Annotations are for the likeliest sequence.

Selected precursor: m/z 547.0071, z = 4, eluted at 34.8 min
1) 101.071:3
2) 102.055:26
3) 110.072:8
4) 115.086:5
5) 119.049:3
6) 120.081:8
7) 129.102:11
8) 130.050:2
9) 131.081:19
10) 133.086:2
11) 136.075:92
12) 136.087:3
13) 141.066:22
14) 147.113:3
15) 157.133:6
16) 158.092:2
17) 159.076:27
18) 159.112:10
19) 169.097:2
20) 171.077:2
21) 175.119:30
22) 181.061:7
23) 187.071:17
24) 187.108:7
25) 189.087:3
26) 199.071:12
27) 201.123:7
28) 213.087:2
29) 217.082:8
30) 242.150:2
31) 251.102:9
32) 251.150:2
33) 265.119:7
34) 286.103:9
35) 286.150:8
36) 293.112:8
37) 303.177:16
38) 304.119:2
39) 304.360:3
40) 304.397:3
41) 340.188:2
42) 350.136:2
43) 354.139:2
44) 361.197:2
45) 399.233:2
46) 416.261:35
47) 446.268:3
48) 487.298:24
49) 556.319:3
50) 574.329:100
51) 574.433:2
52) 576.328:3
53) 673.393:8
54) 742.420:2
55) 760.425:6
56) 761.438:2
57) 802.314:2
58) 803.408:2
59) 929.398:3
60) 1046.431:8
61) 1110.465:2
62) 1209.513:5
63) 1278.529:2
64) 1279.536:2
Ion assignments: 175.12 -> y1; 303.18 -> y2; 416.26 -> y3; 487.30 -> y4; 574.33 -> y5; 673.39 -> y6; 760.43 -> y7; 803.41 -> y14^2; 187.07 -> b2; 350.14 -> b3; 1046.43 -> b9; 1209.51 -> b10; 158.09 -> y1-17; 286.15 -> y2-17; 399.23 -> y3-17; 556.32 -> y5-18; 742.42 -> y7-18; 1278.53 -> b11-18; 159.08 -> a2; 159.11 -> internal SV-28; 169.10 -> internal SV-18; 187.11 -> internal SV; 189.09 -> internal TD-28; 199.07 -> internal TD-18; 217.08 -> internal TD; 242.15 -> internal LQ; 251.10 -> internal YS; 251.15 -> internal LH; 265.12 -> internal YE-28; 293.11 -> internal YE; 354.14 -> internal HTD; 101.07 -> imm(Q); 102.06 -> imm(E); 110.07 -> imm(H); 136.08 -> imm(Y); 1279.54 -> b11-18 13C
Possible identities: {"ADYETLHTDYSESVSALQR": 0.99}
Modified residues: none
Elemental formula: C93H141N25O36
Theoretical neutral mass: 2183.9971 Da
Mass error: +1.0 ppm
Share of listed intensity explained: 78%
Bonds covered: 12 of 18
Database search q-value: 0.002
Neutral mass: 2183.999 Da
Order taken from the database: A1-D2, E4-T5, L6-D9, S11-E12

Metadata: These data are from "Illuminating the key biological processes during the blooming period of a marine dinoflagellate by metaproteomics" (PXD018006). Biological source: Prorocentrum donghaiense. Sample details: material: cells (field phytoplankton); setting: coastal sea, dinoflagellate bloom area; extract: tryptic peptides, high-pH reversed-phase fraction. The protease here was trypsin. Mass spectrometer Q Exactive HF, fragmentation HCD.